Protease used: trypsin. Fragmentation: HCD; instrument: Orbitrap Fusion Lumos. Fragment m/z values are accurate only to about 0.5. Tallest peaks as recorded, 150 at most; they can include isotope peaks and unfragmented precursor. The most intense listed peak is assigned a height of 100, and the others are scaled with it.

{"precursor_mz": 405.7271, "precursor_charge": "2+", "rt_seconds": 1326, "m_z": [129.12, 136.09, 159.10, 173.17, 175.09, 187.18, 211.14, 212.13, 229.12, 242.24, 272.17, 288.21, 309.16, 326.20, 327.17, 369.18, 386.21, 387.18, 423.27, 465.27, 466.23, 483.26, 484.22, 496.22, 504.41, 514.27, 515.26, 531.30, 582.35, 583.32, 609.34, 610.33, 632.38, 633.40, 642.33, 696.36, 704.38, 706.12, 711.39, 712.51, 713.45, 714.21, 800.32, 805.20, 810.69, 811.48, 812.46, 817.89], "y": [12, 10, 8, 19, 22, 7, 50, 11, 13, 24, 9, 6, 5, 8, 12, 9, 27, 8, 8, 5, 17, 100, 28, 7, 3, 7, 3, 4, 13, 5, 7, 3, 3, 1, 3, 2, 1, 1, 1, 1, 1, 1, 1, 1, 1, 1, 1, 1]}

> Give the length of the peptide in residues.
Peptide length = 7 residues.

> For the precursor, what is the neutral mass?
Computed: 809.440 Da. Method: (m/z − 1.00728) × 2.

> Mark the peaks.
175.09 y1 +R, 272.17 y2 +P, 387.18 y3 +D, 484.22 y4 +P, 696.36 y6 +LV, 327.17 b3 +NLV, 369.18 y3-H2O, 466.23 y4-H2O, 211.14 b2-NH3, 309.16 b3-H2O

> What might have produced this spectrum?
NLVPDPR
Probability: 0.99

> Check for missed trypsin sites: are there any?
No missed sites.